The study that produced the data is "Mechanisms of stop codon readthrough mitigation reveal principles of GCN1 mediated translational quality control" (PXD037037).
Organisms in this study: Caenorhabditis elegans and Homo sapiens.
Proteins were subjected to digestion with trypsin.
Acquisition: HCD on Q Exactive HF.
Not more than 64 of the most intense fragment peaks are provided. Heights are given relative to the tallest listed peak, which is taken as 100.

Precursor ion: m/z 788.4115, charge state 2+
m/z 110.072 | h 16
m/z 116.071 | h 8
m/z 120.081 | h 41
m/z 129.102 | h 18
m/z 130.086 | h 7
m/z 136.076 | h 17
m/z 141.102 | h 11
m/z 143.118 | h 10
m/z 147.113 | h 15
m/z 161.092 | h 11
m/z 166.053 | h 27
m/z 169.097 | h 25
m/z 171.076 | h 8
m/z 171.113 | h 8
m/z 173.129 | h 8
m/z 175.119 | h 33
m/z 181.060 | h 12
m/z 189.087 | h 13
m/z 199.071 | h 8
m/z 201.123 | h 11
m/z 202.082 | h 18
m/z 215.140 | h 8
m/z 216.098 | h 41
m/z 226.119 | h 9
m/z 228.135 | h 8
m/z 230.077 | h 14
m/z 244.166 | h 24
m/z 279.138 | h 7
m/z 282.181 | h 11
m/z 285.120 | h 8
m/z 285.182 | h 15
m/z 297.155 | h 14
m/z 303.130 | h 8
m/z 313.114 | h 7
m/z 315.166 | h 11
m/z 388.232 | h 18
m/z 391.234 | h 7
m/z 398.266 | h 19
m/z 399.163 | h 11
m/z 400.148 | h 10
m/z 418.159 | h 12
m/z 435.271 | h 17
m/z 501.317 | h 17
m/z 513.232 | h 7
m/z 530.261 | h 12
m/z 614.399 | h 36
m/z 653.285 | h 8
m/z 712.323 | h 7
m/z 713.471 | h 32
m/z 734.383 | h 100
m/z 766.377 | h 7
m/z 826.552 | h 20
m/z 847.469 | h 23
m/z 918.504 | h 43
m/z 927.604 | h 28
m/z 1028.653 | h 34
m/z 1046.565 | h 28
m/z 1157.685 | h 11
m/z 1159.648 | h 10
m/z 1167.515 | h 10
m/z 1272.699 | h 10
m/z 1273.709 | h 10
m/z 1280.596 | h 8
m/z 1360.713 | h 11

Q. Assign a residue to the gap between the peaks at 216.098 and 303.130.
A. That is a gap of 87.032, so it matches serine (S) (residue mass 87.032).

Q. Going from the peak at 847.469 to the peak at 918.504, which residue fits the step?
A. Subtraction gives 71.035, which matches the residue mass of alanine (A) (71.037).

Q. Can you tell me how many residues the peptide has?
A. It has 14 residues.

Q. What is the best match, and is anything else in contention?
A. SQSNLQAIPSDIFR (prob. 99%)

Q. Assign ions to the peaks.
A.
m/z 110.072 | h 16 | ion ?
m/z 116.071 | h 8 | ion ?
m/z 120.081 | h 41 | ion imm. F
m/z 129.102 | h 18 | ion ?
m/z 130.086 | h 7 | ion ?
m/z 136.076 | h 17 | ion ?
m/z 141.102 | h 11 | ion ?
m/z 143.118 | h 10 | ion ?
m/z 147.113 | h 15 | ion ?
m/z 161.092 | h 11 | ion ?
m/z 166.053 | h 27 | ion ?
m/z 169.097 | h 25 | ion ?
m/z 171.076 | h 8 | ion ?
m/z 171.113 | h 8 | ion ?
m/z 173.129 | h 8 | ion ?
m/z 175.119 | h 33 | ion y1
m/z 181.060 | h 12 | ion ?
m/z 189.087 | h 13 | ion ?
m/z 199.071 | h 8 | ion b2-NH3
m/z 201.123 | h 11 | ion ?
m/z 202.082 | h 18 | ion ?
m/z 215.140 | h 8 | ion ?
m/z 216.098 | h 41 | ion b2
m/z 226.119 | h 9 | ion ?
m/z 228.135 | h 8 | ion ?
m/z 230.077 | h 14 | ion ?
m/z 244.166 | h 24 | ion ?
m/z 279.138 | h 7 | ion ?
m/z 282.181 | h 11 | ion internal-AIP
m/z 285.120 | h 8 | ion b3-H2O
m/z 285.182 | h 15 | ion ?
m/z 297.155 | h 14 | ion internal-SNL-H2O
m/z 303.130 | h 8 | ion b3
m/z 313.114 | h 7 | ion ?
m/z 315.166 | h 11 | ion internal-SNL
m/z 388.232 | h 18 | ion ?
m/z 391.234 | h 7 | ion ?
m/z 398.266 | h 19 | ion ?
m/z 399.163 | h 11 | ion b4-H2O
m/z 400.148 | h 10 | ion b4-NH3
m/z 418.159 | h 12 | ion ?
m/z 435.271 | h 17 | ion y3
m/z 501.317 | h 17 | ion ?
m/z 513.232 | h 7 | ion b5-NH3
m/z 530.261 | h 12 | ion b5
m/z 614.399 | h 36 | ion ?
m/z 653.285 | h 8 | ion ?
m/z 712.323 | h 7 | ion b7-NH3
m/z 713.471 | h 32 | ion ?
m/z 734.383 | h 100 | ion y6
m/z 766.377 | h 7 | ion ?
m/z 826.552 | h 20 | ion ?
m/z 847.469 | h 23 | ion y7
m/z 918.504 | h 43 | ion y8
m/z 927.604 | h 28 | ion ?
m/z 1028.653 | h 34 | ion ?
m/z 1046.565 | h 28 | ion y9
m/z 1157.685 | h 11 | ion ?
m/z 1159.648 | h 10 | ion y10
m/z 1167.515 | h 10 | ion ?
m/z 1272.699 | h 10 | ion ?
m/z 1273.709 | h 10 | ion ?
m/z 1280.596 | h 8 | ion ?
m/z 1360.713 | h 11 | ion y12
Probable second peptide in the scan: STNDETTLVLLNVR [z=2] - b2 189.09, y3 388.23, b4 418.16, y4 501.32, y5 614.40, y6 713.47, y7 826.55, y8 927.60, y9 1028.65, y10 1157.69